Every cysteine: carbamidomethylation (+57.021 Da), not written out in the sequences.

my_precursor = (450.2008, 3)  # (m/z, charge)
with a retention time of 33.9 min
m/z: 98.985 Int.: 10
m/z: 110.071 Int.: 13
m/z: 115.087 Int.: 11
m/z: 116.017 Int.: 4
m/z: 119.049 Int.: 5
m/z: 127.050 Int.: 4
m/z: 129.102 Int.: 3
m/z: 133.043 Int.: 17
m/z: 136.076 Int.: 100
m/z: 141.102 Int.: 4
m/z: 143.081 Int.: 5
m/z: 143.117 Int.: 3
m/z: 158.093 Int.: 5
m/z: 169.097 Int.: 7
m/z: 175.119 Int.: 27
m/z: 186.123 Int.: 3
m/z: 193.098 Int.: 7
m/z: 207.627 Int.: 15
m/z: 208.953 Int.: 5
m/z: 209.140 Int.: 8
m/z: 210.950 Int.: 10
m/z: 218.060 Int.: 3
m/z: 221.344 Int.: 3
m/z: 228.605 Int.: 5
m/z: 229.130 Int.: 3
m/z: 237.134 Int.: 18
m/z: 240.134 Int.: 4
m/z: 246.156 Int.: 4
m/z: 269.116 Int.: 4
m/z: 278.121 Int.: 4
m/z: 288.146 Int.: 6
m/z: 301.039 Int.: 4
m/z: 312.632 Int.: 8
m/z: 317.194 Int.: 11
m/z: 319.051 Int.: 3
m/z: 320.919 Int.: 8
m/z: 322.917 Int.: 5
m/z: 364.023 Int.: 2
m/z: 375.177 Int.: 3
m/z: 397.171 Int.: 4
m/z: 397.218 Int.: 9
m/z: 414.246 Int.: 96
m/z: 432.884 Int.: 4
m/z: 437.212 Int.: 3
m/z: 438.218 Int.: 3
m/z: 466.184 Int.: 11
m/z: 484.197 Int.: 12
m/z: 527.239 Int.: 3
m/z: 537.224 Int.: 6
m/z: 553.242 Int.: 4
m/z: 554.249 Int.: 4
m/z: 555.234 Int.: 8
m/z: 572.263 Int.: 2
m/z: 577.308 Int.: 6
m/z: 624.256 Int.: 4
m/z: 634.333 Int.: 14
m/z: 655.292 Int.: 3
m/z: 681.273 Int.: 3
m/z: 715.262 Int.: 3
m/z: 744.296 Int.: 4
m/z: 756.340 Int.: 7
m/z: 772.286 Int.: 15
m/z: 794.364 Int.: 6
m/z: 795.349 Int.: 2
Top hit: HVCSACGYPAAR (0.99)
Monoisotopic mass: 1347.5812 Da; Precursor error: -0.5 ppm; Intensity explained: 76%; Source protein: Ribosomal protein L37 (CHLRE_10g430400v5, A8IBG1); Observed mass: 1347.581 Da; Order not fixed by the main ion series: H1-V2, C3-S4
Peak assignments:
  136.076 imm(Y)
  414.246 y4
  175.119 y1
  237.134 b2
  133.043 imm(C(cam))
  772.286 b7
  207.627 y4^2
  634.333 y6
  110.071 imm(H)
  484.197 b4
  466.184 b4-18
  115.087 internal AA-28
  317.194 y3
  397.218 y4-17
  555.234 b5
  209.140 a2
  169.097 internal PA
  537.224 b5-18
  794.364 y7
  577.308 y5
  143.081 internal AA
  158.093 y1-17
  744.296 a7
  141.102 internal PA-28
  278.121 b5^2
  246.156 y2
  269.116 b5-18^2
  240.134 internal PAA
  229.130 y2-17
  218.060 internal CG
  527.239 a5
  715.262 b6

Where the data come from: The analysed material came from Chlamydomonas reinhardtii. Proteins were proteolysed with trypsin. The data come from Q Exactive.